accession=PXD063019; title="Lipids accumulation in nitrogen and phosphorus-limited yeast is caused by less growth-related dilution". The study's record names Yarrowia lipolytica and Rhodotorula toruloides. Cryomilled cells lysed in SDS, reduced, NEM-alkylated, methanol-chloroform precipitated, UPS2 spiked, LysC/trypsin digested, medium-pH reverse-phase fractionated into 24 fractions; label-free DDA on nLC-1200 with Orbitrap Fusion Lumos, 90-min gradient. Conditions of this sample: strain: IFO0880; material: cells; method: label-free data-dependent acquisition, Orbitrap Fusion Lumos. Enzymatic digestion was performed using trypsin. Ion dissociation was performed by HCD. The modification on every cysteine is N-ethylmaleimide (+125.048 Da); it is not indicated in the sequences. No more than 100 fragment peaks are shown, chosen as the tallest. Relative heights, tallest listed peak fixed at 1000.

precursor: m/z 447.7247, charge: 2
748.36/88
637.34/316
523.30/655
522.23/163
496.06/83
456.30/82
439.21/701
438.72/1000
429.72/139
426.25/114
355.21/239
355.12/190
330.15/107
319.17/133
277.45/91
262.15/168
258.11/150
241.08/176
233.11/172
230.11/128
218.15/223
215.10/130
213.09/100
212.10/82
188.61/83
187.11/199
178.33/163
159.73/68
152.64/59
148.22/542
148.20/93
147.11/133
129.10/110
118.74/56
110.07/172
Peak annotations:
* 147.11 = y1+ +K
* 218.15 = y2+ +A
* 355.21 = y3+ +H
* 426.25 = y4+ +A
* 523.30 = y5+ +P
* 262.15 = y5++
* 637.34 = y6+ +N
* 319.17 = y6++
* 258.11 = b2+ +QE
* 129.10 = y1-H2O+
* 241.08 = b2-NH3+
* 355.12 = b3-NH3+
* 522.23 = b5-H2O+
* 330.15 = b6-H2O++
* 230.11 = a2+
* 438.72 = parent-H2O++
* 439.21 = parent-NH3++
* 212.10 = int. NP
* 110.07 = H immonium
Assignment: QENPAHAK
Est. probability: 99%
Mods: none | Precursor error: -0.8 ppm | Backbone bonds with an ion: 6 of 7 | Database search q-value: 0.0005 | Observed mass: 893.435 Da | Stretches of unproven order: Q1-E2